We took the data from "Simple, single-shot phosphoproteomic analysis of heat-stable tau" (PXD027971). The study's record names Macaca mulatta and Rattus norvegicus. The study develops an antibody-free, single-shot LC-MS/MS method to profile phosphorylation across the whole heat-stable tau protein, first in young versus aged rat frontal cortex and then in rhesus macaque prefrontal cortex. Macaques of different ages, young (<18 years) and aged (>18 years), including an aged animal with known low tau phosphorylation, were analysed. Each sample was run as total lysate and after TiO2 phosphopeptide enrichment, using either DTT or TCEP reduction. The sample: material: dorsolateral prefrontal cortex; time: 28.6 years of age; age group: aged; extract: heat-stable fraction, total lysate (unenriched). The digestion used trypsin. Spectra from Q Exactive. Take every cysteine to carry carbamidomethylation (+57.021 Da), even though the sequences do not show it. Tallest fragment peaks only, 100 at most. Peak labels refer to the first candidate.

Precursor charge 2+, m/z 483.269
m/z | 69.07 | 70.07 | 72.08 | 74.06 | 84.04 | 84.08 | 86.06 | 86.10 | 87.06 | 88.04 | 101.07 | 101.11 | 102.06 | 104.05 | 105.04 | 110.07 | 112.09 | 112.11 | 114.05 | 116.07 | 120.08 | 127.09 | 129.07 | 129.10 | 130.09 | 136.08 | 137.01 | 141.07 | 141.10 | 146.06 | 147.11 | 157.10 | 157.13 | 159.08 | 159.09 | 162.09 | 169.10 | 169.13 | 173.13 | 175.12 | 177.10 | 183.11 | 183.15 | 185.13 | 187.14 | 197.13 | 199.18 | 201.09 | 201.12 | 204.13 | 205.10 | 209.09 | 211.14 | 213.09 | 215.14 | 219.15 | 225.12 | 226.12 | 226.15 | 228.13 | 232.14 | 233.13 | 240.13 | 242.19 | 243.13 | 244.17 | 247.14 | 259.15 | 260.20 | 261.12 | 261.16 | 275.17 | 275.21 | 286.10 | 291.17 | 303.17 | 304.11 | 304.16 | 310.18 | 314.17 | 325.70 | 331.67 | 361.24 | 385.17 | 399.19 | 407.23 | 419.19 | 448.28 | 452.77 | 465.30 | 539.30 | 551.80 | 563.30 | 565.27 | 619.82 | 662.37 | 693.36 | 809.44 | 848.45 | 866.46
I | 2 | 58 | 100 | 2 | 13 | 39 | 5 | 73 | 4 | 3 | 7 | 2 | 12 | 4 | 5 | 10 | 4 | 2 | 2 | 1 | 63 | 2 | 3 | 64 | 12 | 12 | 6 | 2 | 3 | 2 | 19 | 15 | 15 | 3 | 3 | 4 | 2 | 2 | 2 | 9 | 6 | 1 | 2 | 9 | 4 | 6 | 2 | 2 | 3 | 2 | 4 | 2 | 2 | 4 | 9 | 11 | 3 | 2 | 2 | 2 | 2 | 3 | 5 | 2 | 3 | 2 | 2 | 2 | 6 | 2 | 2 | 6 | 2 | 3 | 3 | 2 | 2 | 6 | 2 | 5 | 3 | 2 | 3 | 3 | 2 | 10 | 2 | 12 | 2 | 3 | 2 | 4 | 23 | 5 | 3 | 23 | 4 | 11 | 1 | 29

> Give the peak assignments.
y(1) at 147.11 | y(2) at 260.20 | y(3) at 361.24 | y(4) at 448.28 | y(5) at 563.30 | y(6) at 662.37 | y(7) at 809.44 | y(8) at 866.46 | b(2) at 157.10 | b(3) at 304.16 | y(1)-NH3 at 130.09 | y(2)-H2O at 242.19 | y(8)-H2O at 848.45 | a(2) at 129.10 | GF-CO internal at 177.10 | TI-CO internal at 187.14 | TI-H2O internal at 197.13 | GF internal at 205.10 | TI internal at 215.14 | FV-CO internal at 219.15 | FV internal at 247.14 | DST-H2O internal at 286.10 | DST internal at 304.11 | GFVD internal at 419.19 | Imm-V at 72.08 | Imm-T at 74.06 | Imm-K-NH3 at 84.08 | Imm-L/I at 86.10 | Imm-D at 88.04 | Imm-K at 101.11 | Imm-F at 120.08

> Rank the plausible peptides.
* VGFVDSTIK (confidence 99%)

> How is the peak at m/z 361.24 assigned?
It is y(3) at m/z 361.24: the last 3 residues (TIK), charge 1+.

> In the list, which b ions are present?
b2 and b3.

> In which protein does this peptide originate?
non-specific serine/threonine protein kinase (WNK2, F6RC61, Macaca mulatta), residues 1555 to 1563.

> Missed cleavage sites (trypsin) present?
No site was missed.